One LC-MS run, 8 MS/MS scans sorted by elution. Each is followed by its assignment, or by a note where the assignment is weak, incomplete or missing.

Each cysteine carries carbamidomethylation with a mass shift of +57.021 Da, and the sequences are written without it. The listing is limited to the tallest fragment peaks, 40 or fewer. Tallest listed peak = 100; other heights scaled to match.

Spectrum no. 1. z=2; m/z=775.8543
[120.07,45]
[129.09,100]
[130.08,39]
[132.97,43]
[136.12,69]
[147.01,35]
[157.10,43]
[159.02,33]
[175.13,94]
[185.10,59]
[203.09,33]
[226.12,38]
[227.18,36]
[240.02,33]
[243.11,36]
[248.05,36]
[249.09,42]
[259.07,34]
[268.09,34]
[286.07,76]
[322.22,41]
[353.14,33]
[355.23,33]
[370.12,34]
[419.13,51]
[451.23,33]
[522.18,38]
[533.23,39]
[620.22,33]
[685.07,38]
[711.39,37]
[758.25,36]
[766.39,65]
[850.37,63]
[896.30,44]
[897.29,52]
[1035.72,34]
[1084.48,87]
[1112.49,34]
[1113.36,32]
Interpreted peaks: none made
Candidate: no peptide assigned

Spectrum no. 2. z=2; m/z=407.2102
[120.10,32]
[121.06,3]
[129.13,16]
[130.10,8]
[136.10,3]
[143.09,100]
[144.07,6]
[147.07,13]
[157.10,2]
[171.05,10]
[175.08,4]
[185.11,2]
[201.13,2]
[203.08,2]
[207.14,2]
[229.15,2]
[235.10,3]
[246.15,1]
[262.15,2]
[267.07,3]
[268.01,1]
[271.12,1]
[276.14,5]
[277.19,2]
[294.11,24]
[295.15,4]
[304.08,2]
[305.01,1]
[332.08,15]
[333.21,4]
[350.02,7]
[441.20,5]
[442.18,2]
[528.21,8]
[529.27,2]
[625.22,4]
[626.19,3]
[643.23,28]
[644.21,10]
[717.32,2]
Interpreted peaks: [(120.10, "immonium F"), (129.13, "y1-H2O"), (143.09, "a2"), (147.07, "y1"), (171.05, "b2"), (276.14, "y2-H2O"), (294.11, "y2"), (441.20, "y3"), (442.18, "y3 13C"), (528.21, "y4"), (529.27, "y4 13C"), (625.22, "y5-H2O"), (643.23, "y5"), (644.21, "y5 13C")]
Candidate: GIDSFFK (fairly high)

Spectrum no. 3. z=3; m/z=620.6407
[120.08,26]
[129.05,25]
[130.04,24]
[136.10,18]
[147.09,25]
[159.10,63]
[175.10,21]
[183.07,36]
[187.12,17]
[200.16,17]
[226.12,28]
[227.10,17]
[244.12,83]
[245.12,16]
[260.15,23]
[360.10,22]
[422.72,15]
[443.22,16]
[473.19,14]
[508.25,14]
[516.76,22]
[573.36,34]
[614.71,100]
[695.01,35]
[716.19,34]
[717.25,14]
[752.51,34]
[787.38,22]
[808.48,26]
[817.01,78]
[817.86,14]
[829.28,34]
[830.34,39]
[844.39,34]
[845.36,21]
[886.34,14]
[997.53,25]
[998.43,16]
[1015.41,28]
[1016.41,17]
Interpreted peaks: none made
Candidate: unidentified

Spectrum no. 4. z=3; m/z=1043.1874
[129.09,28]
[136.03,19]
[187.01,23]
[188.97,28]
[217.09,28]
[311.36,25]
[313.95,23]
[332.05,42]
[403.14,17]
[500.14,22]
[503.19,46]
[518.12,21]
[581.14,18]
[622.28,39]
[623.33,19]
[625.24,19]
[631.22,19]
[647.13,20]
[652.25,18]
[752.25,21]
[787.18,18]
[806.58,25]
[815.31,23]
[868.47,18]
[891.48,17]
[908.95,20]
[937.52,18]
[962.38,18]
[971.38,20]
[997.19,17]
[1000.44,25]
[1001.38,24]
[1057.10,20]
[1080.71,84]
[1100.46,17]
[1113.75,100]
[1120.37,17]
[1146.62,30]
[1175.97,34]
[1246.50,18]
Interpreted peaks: none made
Candidate: no peptide assigned

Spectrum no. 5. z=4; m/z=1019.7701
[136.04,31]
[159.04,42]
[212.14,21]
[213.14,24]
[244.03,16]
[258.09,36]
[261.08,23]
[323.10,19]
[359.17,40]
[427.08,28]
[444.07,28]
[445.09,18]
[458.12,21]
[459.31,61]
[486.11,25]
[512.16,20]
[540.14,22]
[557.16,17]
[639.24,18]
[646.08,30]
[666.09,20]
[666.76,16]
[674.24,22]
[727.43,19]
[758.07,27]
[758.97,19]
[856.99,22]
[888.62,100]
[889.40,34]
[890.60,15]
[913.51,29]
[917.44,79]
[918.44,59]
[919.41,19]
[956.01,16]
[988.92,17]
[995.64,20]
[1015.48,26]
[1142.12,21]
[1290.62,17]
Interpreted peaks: [(136.04, "immonium Y"), (159.04, "immonium W"), (244.03, "y2"), (258.09, "b2"), (427.08, "b3-NH3"), (444.07, "b3"), (459.31, "y8^2"), (540.14, "b4-NH3"), (557.16, "b4"), (639.24, "b5-NH3"), (646.08, "y11^2"), (888.62, "y15^2"), (917.44, "y8"), (918.44, "y8 13C"), (956.01, "b15^2"), (1015.48, "p-H2O^4"), (1142.12, "b18-H2O^2"), (1290.62, "y11")]
Candidate: QEWIVEDTIGNWWRPNFEPPQYPYIPPHITKPK (fairly high)

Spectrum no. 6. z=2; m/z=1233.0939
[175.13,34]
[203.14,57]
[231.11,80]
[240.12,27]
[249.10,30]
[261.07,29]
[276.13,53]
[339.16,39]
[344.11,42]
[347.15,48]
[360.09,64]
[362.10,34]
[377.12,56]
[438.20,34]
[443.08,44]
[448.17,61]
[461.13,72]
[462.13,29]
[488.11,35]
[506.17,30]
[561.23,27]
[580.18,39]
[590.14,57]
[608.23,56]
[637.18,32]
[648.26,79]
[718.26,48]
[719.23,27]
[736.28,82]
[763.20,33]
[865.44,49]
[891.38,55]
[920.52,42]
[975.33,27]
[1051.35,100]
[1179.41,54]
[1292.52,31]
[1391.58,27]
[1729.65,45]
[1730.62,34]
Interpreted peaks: [(175.13, "y1"), (203.14, "a2"), (231.11, "b2"), (347.15, "y3"), (360.09, "b3"), (443.08, "b4-H2O"), (448.17, "y4"), (461.13, "b4"), (462.13, "b4 13C"), (561.23, "y5"), (580.18, "a5"), (590.14, "y11^2 or b5-H2O"), (608.23, "b5"), (648.26, "y6"), (718.26, "b6-H2O"), (736.28, "b6"), (763.20, "y7"), (865.44, "y17^2"), (891.38, "y9"), (975.33, "b9"), (1051.35, "y10"), (1179.41, "y11"), (1292.52, "y12"), (1391.58, "y13"), (1729.65, "y17"), (1730.62, "y17 13C")]
Candidate: VMETFQPAAVVLQCGADSLTGDR (high)

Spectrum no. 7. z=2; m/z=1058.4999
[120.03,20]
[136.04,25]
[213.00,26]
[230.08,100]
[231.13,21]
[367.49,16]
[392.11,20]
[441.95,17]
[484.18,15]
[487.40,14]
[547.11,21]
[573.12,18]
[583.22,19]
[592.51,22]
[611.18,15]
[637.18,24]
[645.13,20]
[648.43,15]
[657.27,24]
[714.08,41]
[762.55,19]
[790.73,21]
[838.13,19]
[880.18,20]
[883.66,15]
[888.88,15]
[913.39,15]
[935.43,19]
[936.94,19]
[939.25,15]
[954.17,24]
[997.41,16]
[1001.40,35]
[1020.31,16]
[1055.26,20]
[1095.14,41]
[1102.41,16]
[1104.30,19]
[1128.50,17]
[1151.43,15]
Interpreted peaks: none made
Candidate: unidentified

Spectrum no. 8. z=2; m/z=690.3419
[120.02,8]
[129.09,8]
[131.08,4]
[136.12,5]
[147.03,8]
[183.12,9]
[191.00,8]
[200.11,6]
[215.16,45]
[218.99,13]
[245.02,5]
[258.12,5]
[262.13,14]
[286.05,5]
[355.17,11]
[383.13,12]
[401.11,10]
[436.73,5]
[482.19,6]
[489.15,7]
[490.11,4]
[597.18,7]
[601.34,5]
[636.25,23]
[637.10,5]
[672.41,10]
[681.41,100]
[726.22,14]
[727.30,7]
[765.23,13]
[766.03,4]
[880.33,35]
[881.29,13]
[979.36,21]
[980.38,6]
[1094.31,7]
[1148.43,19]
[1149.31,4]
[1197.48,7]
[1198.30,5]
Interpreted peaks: none made
Candidate: no peptide assigned

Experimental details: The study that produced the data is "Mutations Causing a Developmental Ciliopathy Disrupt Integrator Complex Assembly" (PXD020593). The study covers Drosophila melanogaster and Homo sapiens. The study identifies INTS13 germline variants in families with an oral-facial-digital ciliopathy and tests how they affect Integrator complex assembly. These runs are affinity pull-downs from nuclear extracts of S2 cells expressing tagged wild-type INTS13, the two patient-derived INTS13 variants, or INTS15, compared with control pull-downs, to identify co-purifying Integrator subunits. Conditions of this sample: strain: S2. The protease used was trypsin. The instrument used was Orbitrap Fusion. Fragment m/z values are accurate only to about 0.5.